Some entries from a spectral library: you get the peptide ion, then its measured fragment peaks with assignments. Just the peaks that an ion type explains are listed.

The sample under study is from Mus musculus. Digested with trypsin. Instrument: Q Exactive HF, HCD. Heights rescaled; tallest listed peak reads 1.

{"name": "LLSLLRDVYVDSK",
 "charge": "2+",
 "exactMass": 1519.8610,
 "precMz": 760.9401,
 "mzs": [1287.734, 234.145, 129.103, 147.113, 136.076, 349.172, 130.086, 1073.641, 199.180, 1172.707, 751.937, 1294.700, 216.135, 1374.764, 811.500, 448.240, 227.175, 710.373],
 "intensities": [1.00, 0.99, 0.76, 0.70, 0.49, 0.39, 0.37, 0.30, 0.28, 0.22, 0.21, 0.18, 0.18, 0.17, 0.14, 0.14, 0.13, 0.12],
 "ann": ["b11", "y2", "y1-H2O", "y1", "imm Y", "y3", "y1-NH3", "b9", "a2", "b10", "prec-H2O++", "y11", "y2-H2O", "b12", "b7", "y4", "b2", "y6"]}
Estimated confidence: very strong